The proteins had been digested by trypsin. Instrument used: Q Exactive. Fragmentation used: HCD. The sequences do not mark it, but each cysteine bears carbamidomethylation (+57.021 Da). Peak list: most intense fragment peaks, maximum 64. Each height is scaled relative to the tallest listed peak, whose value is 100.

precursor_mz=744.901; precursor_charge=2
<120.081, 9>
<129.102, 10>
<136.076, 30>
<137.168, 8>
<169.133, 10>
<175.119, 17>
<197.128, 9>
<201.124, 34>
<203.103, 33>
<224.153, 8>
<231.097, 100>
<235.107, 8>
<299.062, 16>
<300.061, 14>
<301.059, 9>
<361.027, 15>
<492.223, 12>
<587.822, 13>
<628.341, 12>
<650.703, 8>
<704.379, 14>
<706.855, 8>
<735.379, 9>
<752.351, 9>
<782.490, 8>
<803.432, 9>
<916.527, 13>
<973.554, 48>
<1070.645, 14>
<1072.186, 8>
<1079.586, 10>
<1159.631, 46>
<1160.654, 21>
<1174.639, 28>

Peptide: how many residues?
Number of residues: 13.

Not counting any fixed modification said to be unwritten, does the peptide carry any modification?
Negative.

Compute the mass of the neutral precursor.
The expression (m/z − 1.00728) × 2 evaluates to 1487.787 Da.

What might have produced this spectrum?
  TEVWGLVLVSEEK [99%]

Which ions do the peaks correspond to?
- 492.223: y4
- 704.379: y6 +LV
- 916.527: y8 +LV
- 973.554: y9 +G
- 1159.631: y10 +W
- 231.097: b2 +TE
- 129.102: y1-H2O
- 203.103: a2

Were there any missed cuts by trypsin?
No.

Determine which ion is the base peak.
The ion at m/z 231.097 is b2, corresponding to the first 2 residues (TE), charge 1+.